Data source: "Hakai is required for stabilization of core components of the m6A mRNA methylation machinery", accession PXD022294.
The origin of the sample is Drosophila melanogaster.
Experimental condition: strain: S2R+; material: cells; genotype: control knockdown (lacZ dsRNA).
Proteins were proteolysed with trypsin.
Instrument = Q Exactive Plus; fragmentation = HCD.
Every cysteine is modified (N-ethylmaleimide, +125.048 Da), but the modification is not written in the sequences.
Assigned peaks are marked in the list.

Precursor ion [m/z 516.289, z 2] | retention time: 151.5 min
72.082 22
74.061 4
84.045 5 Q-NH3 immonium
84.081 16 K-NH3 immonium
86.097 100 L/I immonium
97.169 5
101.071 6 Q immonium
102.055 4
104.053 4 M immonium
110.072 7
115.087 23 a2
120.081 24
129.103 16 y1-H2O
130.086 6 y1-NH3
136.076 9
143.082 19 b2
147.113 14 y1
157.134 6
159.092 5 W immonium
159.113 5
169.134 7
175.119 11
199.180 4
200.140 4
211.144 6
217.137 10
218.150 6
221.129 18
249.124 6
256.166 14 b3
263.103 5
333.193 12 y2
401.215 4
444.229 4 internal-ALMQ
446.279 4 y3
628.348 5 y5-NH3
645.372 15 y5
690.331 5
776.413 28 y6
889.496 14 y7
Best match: AALMQALWK
How sure: 0.99
Lower-ranked matches: none found
Theoretical neutral mass: 1030.5634 Da | Share of listed intensity explained: 64% | Bond coverage: 6 of 8 | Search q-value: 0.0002 | Species: Drosophila melanogaster | Measured neutral mass: 1030.563 Da | Residues the ladder does not order: Q5-A6